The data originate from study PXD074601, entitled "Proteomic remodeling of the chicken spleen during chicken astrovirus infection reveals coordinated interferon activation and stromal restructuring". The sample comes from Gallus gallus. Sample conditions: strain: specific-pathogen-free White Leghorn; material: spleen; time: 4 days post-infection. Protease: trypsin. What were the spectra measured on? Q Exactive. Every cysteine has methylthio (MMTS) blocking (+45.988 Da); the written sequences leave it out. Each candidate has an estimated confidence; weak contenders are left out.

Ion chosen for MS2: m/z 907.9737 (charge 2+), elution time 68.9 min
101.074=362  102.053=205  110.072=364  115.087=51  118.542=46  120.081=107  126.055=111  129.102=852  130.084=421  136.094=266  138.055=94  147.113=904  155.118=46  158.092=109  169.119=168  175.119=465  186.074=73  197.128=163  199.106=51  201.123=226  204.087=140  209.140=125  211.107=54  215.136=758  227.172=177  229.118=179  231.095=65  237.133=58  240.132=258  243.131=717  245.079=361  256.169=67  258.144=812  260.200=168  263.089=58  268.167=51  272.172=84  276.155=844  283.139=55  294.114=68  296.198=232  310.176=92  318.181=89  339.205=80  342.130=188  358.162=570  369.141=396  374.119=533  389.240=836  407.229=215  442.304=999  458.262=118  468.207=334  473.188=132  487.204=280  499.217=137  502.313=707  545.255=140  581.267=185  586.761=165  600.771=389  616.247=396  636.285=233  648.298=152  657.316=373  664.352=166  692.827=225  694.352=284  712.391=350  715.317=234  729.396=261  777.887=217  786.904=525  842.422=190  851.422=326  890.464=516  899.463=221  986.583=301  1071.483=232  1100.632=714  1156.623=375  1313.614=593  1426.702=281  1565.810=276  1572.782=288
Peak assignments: y1 +K 147.113, y2 +E 276.155, y3 +L 389.240, y8 986.583, y9 +N 1100.632, y12++ +EEV 729.396, y13++ +D 786.904, y14++ +E 851.422, b2 +IE 243.131, b3 +D 358.162, b4 +E 487.204, b5 +E 616.247, b6 +V 715.317, b10++ 600.771, b11 +I 1313.614, b11++ 657.316, b12 +L 1426.702, y1-H2O 129.102, y2-H2O 258.144, y14-H2O++ 842.422, a2 215.136, parent-NH3++ 899.463, EV-CO internal 201.123, EV-H2O internal 211.107, EV internal 229.118, ED internal 245.079, EDE internal 374.119, DEEV internal 473.188
Peptide candidates:
* IEDEEVNKDQILLEK (prob. 0.99)
Elemental formula: C78H131N19O30
Theoretical neutral mass: 1813.9309 Da
Precursor error: +1.1 ppm
Backbone bonds with an ion: 12 of 14
Source protein: Septin (SEPTIN2, A0A8V1A0E1)
Observed mass: 1813.933 Da